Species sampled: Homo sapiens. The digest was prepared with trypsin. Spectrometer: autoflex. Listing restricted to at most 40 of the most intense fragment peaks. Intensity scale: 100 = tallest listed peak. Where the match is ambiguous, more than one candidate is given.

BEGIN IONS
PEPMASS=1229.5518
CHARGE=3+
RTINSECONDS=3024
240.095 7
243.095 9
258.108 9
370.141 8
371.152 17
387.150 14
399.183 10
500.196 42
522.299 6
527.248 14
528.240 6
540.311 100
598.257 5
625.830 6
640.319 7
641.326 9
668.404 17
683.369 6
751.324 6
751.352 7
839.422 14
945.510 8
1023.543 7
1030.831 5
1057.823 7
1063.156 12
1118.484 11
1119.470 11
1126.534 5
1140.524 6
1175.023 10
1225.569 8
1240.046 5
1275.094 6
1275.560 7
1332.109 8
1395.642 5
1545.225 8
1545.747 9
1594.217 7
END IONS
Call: [+42.0106]-AEQEPTAEQLAQIAAENEEDEHS[+79.9663]VNYKPPAQK (90%)
Chemical formula: C153H237N42O62P | Calculated mass: 3685.6421 Da | Error: -2.3 ppm | Cleavages seen: 8 of 31 | Measured neutral mass: 3685.634 Da | Order taken from the database: A1-E2, P5-Q12, A14-V24, N25-Y26, P28-K32
Assignments: 540.31 y5+; 500.20 b4+; 668.40 y6+; 371.15 b3+; 387.15 EQE internal; 1118.48 y19++; 1175.02 y20++; 399.18 EPTA internal; 243.10 b2+; 258.11 EQ internal; 945.51 y8+; 1545.23 y28-H3PO4++; 1225.57 y22-H3PO4++; 240.10 EQ-H2O internal; 1594.22 y28++; 751.32 b7-H2O+; 625.83 y11-H3PO4++